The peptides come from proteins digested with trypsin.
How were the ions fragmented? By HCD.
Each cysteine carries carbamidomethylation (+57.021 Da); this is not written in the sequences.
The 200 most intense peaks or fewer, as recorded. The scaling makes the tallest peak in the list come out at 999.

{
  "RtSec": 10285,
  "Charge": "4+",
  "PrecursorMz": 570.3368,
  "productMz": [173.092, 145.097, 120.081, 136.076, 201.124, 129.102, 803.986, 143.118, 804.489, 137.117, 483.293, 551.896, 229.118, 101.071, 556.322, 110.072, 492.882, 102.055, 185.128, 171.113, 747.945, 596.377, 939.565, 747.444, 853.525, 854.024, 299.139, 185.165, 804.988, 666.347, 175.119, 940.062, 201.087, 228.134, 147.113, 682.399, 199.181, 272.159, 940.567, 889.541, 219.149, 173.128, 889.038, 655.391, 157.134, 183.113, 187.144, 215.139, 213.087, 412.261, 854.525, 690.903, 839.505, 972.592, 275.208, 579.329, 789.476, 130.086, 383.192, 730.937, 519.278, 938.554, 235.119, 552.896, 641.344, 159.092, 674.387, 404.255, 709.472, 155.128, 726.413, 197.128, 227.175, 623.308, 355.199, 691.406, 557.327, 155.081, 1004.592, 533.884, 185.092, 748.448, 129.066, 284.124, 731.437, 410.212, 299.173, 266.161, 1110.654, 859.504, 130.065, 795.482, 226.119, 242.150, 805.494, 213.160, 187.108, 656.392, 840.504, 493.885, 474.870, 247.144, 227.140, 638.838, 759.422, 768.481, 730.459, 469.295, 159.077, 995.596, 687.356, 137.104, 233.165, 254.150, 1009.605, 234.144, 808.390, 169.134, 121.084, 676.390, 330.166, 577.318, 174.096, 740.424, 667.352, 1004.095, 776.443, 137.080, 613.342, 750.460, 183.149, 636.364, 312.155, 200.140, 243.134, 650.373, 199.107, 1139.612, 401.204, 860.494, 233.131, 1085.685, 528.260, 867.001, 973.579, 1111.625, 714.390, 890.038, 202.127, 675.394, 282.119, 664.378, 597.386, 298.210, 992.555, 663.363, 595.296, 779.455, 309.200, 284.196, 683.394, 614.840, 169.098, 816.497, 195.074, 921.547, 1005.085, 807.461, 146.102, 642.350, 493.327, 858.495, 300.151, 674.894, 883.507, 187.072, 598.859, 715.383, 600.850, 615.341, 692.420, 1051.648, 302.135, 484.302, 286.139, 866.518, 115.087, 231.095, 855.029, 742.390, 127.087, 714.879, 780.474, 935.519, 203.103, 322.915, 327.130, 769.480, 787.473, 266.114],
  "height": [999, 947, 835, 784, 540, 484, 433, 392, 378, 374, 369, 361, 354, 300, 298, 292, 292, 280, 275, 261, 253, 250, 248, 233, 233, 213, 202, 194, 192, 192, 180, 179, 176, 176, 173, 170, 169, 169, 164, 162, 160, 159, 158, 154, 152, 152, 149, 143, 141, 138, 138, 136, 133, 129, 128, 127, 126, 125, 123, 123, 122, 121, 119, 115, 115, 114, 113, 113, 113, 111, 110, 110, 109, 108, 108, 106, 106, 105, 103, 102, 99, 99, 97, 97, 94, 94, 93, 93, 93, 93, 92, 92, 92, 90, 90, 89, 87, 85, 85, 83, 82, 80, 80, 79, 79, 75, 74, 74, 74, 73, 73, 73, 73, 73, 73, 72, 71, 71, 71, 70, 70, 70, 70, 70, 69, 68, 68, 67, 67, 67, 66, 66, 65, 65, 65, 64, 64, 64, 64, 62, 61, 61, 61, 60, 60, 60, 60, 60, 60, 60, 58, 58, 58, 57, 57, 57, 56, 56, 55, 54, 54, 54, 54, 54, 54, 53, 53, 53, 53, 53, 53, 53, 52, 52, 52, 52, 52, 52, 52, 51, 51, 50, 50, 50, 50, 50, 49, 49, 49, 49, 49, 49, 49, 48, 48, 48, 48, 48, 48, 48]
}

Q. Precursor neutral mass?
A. That works out to 2277.318 Da: (m/z − 1.00728) × 4.

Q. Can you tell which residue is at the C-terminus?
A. It is lysine (K).

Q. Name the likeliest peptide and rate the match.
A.
- TAVETAVLLLRIDDIVSGHKK [0.99]

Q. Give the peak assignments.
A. 102.055: immonium E; 110.072: immonium H; 129.102: y1-H2O; 130.086: y1-NH3; 145.097: a2; 146.102: a2 13C; 147.113: y1; 155.081: b2-H2O; 173.092: b2; 174.096: b2 13C; 254.150: b3-H2O; 272.159: b3; 275.208: y2; 282.119: int(SGH); 284.124: int(ETA-H2O); 284.196: int(AVL); 302.135: int(ETA); 312.155: int(VET-H2O); 330.166: int(VET); 383.192: b4-H2O; 401.204: b4; 410.212: int(SGHK); 412.261: y3; 469.295: y4; 556.322: y5; 557.327: y5 13C; 655.391: y6; 656.392: y6 13C; 682.399: y12-NH3²⁺; 690.903: y12²⁺; 691.406: y12²⁺ 13C; 747.444: y13²⁺; 747.945: y13²⁺ 13C; 748.448: y13²⁺ 13C2; 750.460: y7-H2O; 768.481: y7; 769.480: y7 13C; 795.482: y14-NH3²⁺; 803.986: y14²⁺; 804.489: y14²⁺ 13C; 804.988: y14²⁺ 13C2; 805.494: y14²⁺ 13C3; 853.525: y15²⁺; 854.024: y15²⁺ 13C; 854.525: y15²⁺ 13C2; 855.029: y15²⁺ 13C3; 883.507: y8; 889.038: y16²⁺; 889.541: y16²⁺ 13C; 890.038: y16²⁺ 13C2; 939.565: y17²⁺; 940.062: y17²⁺ 13C; 940.567: y17²⁺ 13C2; 1004.095: y18²⁺; 1004.592: y18²⁺ 13C; 1005.085: y18²⁺ 13C2; 1111.625: y10

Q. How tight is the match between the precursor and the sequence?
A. The calculated m/z equals 570.3337; accordingly, the error equals +5.5 ppm.

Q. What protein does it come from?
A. T-complex protein 1 subunit gamma (CCT3, P49368), residues 508 to 528.